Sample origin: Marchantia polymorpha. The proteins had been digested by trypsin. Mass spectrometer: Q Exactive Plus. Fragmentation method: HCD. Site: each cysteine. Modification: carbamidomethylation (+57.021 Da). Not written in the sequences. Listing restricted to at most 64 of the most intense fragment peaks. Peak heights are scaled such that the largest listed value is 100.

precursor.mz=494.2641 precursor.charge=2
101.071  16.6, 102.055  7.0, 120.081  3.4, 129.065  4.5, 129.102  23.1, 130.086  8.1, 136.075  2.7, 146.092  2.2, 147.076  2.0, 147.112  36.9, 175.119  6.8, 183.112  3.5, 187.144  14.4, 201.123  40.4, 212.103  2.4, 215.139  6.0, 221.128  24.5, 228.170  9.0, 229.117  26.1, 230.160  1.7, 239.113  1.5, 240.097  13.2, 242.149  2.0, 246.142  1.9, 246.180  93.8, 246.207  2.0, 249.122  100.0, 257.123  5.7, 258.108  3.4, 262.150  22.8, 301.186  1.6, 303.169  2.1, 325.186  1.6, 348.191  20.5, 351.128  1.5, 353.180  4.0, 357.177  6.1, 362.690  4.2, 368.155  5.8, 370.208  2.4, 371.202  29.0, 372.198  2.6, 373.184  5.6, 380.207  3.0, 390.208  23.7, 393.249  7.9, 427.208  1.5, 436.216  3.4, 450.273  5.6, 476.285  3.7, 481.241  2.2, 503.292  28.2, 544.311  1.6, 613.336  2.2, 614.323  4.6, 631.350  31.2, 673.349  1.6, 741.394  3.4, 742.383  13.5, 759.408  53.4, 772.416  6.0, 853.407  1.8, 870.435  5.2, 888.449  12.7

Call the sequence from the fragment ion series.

The precursor's neutral mass is 986.514 Da, given m/z 494.2641 and charge 2+.

y series, reading in from the C-terminus, initial value water plus a proton (19.018):
y1 175.119: +156.101 = R
y2 262.150: +87.031 = S
y3 390.208: +128.058 = Q
y4 503.292: +113.084 = L/I
y5 631.350: +128.058 = Q
y6 759.408: +128.058 = Q
y7 888.449: +129.041 = E
From the last y ion to the intact peptide (MH+): 99.07 = V

b series, reading in from the N-terminus, initial value a proton (1.007):
b2 229.117: +228.110 = maybe D + L/I, or E + V, or M + P; order not shown
b3 357.177: +128.060 = Q

The peptide in the match is VEQQLQSR, at 986.515 Da by calculation. The mass differences alone cannot distinguish L from I.

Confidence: 99%
What each peak is: 101.07 (immonium Q) | 102.06 (immonium E) | 175.12 (y1) | 201.12 (a2) | 229.12 (b2) | 240.10 (int. EQ-H2O) | 242.15 (int. QL) | 257.12 (int. QQ) | 258.11 (int. EQ) | 262.15 (y2) | 357.18 (b3) | 370.21 (int. QQL) | 371.20 (y6-H2O^2) | 372.20 (y3-H2O) | 373.18 (y3-NH3) | 380.21 (y6^2) | 390.21 (y3) | 436.22 (y7-NH3^2) | 503.29 (y4) | 613.34 (y5-H2O) | 614.32 (y5-NH3) | 631.35 (y5) | 741.39 (y6-H2O) | 742.38 (y6-NH3) | 759.41 (y6) | 870.44 (y7-H2O) | 888.45 (y7)